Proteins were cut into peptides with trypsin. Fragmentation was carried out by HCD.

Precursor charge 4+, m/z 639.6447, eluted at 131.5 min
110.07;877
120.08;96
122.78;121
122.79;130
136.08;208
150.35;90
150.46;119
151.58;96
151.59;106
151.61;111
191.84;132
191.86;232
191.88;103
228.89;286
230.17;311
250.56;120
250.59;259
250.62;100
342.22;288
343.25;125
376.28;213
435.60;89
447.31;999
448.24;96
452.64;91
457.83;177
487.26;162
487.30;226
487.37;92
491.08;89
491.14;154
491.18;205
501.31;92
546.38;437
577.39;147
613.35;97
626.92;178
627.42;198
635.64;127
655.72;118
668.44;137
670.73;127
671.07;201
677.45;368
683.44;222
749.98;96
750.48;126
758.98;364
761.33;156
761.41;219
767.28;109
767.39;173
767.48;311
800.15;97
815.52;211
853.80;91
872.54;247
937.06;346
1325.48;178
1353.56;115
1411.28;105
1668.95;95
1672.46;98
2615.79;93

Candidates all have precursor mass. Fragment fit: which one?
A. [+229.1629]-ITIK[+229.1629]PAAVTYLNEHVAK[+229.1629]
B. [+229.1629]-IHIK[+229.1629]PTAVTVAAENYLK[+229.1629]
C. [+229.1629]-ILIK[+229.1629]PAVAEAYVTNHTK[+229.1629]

The peptide is [+229.1629]-ITIK[+229.1629]PAAVTYLNEHVAK[+229.1629] (A). Matched b and y fragment ions: 15 for A, 2 for B and 2 for C.

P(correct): 0.99
What each peak is:
110.07: immonium H
136.08: immonium Y
230.17: intact tag
342.22: y4++
343.25: b1
376.28: y1
447.31: y2
457.83: b4++
546.38: y3
577.39: b7++
626.92: b8++
627.42: b8++ M+1
668.44: b9-H2O++
670.73: b14+++
677.45: b9++
683.44: y4
749.98: b10-H2O++
750.48: b10-H2O++ M+1
758.98: b10++
815.52: b11++
872.54: b12++
937.06: b13++